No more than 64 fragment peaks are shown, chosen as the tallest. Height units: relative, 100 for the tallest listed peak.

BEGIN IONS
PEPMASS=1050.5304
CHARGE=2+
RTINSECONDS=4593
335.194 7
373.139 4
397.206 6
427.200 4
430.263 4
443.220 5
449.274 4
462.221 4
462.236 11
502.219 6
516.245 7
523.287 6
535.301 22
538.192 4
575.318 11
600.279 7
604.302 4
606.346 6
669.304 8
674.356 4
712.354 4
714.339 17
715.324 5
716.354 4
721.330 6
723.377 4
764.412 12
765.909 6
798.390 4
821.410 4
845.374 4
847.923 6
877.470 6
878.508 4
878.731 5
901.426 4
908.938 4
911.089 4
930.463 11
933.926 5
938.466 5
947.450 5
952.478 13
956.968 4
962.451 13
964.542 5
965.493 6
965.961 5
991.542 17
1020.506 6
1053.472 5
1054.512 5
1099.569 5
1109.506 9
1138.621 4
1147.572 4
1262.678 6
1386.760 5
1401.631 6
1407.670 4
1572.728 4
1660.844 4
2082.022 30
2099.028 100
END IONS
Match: AVAAESNATFFNISAASLTSK (prob. 90%)
Theoretical neutral mass: 2099.0535 Da
Mass error: -3.5 ppm
Share of listed intensity explained: 26%
Backbone bonds with an ion: 8 of 20
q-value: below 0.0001
Order not fixed by the main ion series: A1-V2, A3-A8, T9-F10, N12-I13, S14-A15, S17-L18, T19-K21
Explained peaks: 335.194 = y3; 430.263 = y4-H2O; 462.236 = internal FNIS; 535.301 = y5; 606.346 = y6; 714.339 = b8; 764.412 = y8; 821.410 = y16-NH3^2; 956.968 = y19-NH3^2; 962.451 = b10; 965.493 = y19^2; 991.542 = y10; 1109.506 = b11; 1138.621 = y11

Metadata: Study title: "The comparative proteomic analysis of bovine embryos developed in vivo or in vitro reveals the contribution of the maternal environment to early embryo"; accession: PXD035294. Sampled organism(s): Bos taurus. The digestion used trypsin. The peptides were measured on timsTOF.